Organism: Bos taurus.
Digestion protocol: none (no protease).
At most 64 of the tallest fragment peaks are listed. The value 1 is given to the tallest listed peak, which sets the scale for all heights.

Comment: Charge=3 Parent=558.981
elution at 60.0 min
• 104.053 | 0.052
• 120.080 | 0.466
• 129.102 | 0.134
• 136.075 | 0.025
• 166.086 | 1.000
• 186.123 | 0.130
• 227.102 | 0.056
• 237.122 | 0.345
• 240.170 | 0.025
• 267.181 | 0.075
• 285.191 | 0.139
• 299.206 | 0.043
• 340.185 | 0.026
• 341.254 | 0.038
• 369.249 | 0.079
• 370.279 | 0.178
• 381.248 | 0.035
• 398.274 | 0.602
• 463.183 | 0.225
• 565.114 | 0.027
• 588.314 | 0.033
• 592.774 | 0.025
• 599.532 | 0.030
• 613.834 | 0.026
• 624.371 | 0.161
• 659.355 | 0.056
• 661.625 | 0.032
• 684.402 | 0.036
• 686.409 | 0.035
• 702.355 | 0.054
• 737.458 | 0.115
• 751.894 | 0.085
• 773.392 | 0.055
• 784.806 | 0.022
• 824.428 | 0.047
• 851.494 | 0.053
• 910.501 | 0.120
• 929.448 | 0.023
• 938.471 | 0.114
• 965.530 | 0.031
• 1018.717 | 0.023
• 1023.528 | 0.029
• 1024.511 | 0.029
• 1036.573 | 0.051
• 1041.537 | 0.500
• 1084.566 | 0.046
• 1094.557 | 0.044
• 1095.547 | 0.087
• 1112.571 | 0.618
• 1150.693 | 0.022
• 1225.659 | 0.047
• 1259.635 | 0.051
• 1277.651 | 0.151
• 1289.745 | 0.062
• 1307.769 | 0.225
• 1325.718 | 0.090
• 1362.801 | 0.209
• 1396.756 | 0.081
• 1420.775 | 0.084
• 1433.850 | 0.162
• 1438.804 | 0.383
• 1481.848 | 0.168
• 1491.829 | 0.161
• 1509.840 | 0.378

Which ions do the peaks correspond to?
{"104.05": "imm. M", "120.08": "imm. F", "166.09": "y1", "186.12": "b2", "227.10": "internal PE", "237.12": "y2", "267.18": "b3-H2O", "285.19": "b3", "299.21": "internal GKL", "340.19": "internal IPE", "341.25": "internal KVI", "370.28": "a4", "381.25": "b4-NH3", "398.27": "b4", "624.37": "b6", "737.46": "b7", "824.43": "y8", "851.49": "b8", "938.47": "y9", "1259.64": "y12-H2O", "1277.65": "y12", "1289.75": "b13-H2O", "1307.77": "b13", "1438.80": "b14", "1481.85": "a15", "1491.83": "b15-H2O", "1509.84": "b15"}

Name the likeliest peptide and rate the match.
GKVIPELNGKLTGMAF
Est. probability: 0.99

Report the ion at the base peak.
What appears at m/z 166.086 is y1, namely the last residue (F), charge 1+.